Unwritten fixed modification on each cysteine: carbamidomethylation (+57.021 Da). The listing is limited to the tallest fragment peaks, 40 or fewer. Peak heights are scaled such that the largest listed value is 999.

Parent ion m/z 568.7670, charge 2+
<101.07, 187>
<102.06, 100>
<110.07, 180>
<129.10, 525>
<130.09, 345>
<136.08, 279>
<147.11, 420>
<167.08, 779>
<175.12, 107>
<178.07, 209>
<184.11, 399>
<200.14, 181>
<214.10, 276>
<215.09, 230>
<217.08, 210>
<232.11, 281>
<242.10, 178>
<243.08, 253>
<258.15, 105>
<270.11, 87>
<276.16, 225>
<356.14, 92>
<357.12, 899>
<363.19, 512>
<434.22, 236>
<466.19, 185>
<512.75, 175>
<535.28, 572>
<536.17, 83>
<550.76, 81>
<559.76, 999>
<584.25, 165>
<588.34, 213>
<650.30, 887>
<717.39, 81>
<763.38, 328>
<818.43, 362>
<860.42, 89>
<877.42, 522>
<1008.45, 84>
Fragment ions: 147.11 [y1 +K] | 276.16 [y2 +E] | 363.19 [y3 +S] | 434.22 [y4 +A] | 535.28 [y5 +T] | 650.30 [y6 +D] | 763.38 [y7 +L] | 877.42 [y8 +N] | 1008.45 [y9 +M] | 129.10 [y1-H2O] | 130.09 [y1-NH3] | 258.15 [y2-H2O] | 860.42 [y8-NH3] | 242.10 [b2-H2O] | 243.08 [b2-NH3] | 356.14 [b3-H2O] | 357.12 [b3-NH3] | 584.25 [b5-H2O] | 101.07 [a1] | 232.11 [a2] | 559.76 [prec-H2O^2] | 217.08 [DT internal] | 102.06 [imm(E)]
Suggested sequence: QMNLDTASEK [confident, 99%]
Chemical formula: C45H77N13O19S | Precursor mass error: +1.3 ppm | Intensity explained: 68% | Cleavages seen: 9 of 9 | Protein: E3 ubiquitin-protein ligase RING2 (RNF2, Q99496) | Location: 280-289 | Observed mass: 1135.519 Da | Peptide ends: one end was not made by the enzyme

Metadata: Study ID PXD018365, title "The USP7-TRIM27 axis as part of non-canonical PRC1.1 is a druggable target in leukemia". Organism: Homo sapiens. Sample details: strain: K562; genotype: expressing GFP-RING1B; treatment: vehicle (DMSO); extract: GFP-Trap pull-down. Proteolytic enzyme: trypsin. Mass spectrometer Q Exactive, fragmentation HCD.